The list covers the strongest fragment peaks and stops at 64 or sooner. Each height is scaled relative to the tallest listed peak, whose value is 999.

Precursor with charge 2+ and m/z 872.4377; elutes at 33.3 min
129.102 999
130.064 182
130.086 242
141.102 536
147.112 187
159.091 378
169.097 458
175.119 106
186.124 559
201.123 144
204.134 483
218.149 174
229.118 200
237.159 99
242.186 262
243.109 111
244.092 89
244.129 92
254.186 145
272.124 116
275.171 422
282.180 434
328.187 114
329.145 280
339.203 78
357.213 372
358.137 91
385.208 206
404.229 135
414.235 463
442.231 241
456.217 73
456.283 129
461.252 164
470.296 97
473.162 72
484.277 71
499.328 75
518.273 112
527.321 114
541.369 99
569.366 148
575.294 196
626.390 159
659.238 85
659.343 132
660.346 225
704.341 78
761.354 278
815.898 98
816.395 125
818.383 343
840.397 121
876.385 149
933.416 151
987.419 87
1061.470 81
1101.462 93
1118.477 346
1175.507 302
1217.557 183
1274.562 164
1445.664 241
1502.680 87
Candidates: {"[+57.0215]-LKDLVNQDGGENWAK": 0.30, "LKDLVNQDGGE[+57.0215]NWAK": 0.15, "LKD[+57.0215]LVNQDGGENWAK": 0.10, "LK[+57.0215]DLVNQDGGENWAK": 0.05}
The peaks do not settle the modification site.
Precursor neutral mass: 1742.861 Da
Fragment matches, assuming the first:
129.10 → y1-H2O
130.09 → y1-NH3
147.11 → y1
159.09 → W immonium
201.12 → y2-NH3
218.15 → y2
244.09 → GGE internal
282.18 → b2-NH3
328.19 → DLV internal
357.21 → KDL internal
358.14 → NQD internal
404.23 → y3
414.24 → b3
442.23 → DLVN internal
456.28 → KDLV internal
499.33 → a4
518.27 → y4
527.32 → b4
626.39 → b5
704.34 → y6
761.35 → y7
876.39 → y8
987.42 → y9-NH3
1101.46 → y10-NH3
1118.48 → y10
1217.56 → y11
1445.66 → y13

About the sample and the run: Source organism: Escherichia coli. The proteins underwent trypsin digestion. Data were collected with HCD fragmentation on Q Exactive.